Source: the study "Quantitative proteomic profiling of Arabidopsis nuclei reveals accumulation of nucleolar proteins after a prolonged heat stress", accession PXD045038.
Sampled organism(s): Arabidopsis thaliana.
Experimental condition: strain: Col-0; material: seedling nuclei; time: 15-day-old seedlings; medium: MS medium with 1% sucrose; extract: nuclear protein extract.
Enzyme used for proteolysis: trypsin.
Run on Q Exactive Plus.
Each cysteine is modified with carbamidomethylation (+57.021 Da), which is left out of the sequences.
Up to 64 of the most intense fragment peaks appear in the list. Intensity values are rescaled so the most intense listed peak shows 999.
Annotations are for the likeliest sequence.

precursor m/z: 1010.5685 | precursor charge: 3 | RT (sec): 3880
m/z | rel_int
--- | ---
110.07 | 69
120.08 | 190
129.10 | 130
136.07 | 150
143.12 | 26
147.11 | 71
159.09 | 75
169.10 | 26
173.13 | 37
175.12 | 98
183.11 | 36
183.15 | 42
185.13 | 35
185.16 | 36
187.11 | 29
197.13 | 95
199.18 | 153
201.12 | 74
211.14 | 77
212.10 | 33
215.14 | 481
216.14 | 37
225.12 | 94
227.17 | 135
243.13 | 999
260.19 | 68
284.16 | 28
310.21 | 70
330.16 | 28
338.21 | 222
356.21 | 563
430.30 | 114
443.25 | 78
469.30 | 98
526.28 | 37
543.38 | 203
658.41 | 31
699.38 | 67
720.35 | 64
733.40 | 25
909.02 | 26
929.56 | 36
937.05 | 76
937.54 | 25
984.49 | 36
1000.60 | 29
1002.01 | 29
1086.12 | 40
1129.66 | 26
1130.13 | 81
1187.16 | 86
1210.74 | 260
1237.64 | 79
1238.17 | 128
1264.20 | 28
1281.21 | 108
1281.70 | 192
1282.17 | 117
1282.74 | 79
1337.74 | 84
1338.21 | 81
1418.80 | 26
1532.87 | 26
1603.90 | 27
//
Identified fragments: 147.11 = y1, 260.19 = y2, 430.30 = y4, 543.38 = y5, 658.41 = y6, 929.56 = y9, 1000.60 = y10, 1210.74 = y12, 1418.80 = y14, 1532.87 = y15, 1603.90 = y16, 937.05 = y19^2, 1086.12 = y22^2, 1129.66 = y23^2, 1187.16 = y24^2, 1281.21 = y26^2, 1337.74 = y27^2, 243.13 = b2, 356.21 = b3, 469.30 = b4, 129.10 = y1-18, 225.12 = b2-18, 338.21 = b3-18, 215.14 = a2, 169.10 = int. AP, 173.13 = int. LS-28, 183.11 = int. LS-18, 183.15 = int. PI-28, 185.13 = int. LA, 199.18 = int. II-28, 201.12 = int. LS, 211.14 = int. PI, 227.17 = int. II, 110.07 = H immonium
Rank 1: EIILSTN[Deamidated]SGQIGVLANHAPIATAVDIGILK [80%]